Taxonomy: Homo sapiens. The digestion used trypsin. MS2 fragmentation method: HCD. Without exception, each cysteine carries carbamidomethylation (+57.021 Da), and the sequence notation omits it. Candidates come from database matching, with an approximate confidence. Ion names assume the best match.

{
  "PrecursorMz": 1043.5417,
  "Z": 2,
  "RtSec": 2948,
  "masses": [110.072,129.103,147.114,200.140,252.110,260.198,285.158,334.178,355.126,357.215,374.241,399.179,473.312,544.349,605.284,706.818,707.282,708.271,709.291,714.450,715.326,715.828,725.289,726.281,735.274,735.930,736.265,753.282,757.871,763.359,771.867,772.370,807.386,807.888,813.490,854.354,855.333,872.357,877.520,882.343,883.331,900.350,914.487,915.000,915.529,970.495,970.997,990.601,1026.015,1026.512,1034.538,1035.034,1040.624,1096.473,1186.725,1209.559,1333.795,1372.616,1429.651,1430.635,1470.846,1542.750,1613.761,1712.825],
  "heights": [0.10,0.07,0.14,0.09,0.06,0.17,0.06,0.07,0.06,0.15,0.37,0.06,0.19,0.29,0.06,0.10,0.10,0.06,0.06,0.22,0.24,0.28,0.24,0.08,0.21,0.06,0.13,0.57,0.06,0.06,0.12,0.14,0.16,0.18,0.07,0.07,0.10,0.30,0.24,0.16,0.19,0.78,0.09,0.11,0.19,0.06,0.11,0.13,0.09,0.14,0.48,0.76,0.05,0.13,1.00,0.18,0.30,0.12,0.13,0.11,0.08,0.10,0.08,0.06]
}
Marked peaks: 147.114 (y1 +K), 260.198 (y2 +I), 374.241 (y3 +N), 473.312 (y4 +V), 544.349 (y5 +A), 714.450 (y7 +GI), 877.520 (y8 +Y), 990.601 (y9 +I), 1186.725 (y11 +PV), 1333.795 (y12 +F), 1470.846 (y13 +H), 735.930 (y13 2+), 914.487 (y16 2+ +NEN), 753.282 (b6), 900.350 (b7 +F), 1096.473 (b9 +PV), 1209.559 (b10 +I), 605.284 (b10 2+), 1372.616 (b11 +Y), 1429.651 (b12 +G), 715.326 (b12 2+), 771.867 (b13 2+ +I), 1613.761 (b14 +A), 807.386 (b14 2+), 1712.825 (b15 +V), 970.495 (b17 2+ +NI), 129.103 (y1-H2O), 357.215 (y3-NH3), 355.126 (b3-H2O), 735.274 (b6-H2O), 736.265 (b6-NH3), 882.343 (b7-H2O), 883.331 (b7-NH3), 706.818 (b12-NH3 2+), 763.359 (b13-NH3 2+), 725.289 (a6), 872.357 (a7), 1034.538 (parent-H2O 2+), 1035.034 (parent-NH3 2+), 252.110 (NH internal), 285.158 (AVN internal), 334.178 (IYG internal), 399.179 (NHF internal), 110.072 (immonium H), 715.828 (b12 2+ 13C), 772.370 (b13 2+ 13C), 807.888 (b14 2+ 13C), 970.997 (b17 2+ 13C)
Assignment: EENENHFPVIYGIAVNIK
ID confidence: 99%
PTMs: none | Formula: C95H144N24O29 | Precursor mass error: +7.5 ppm | Matched intensity: 87% | Bond coverage: 13 of 17 | Observed mass: 2085.069 Da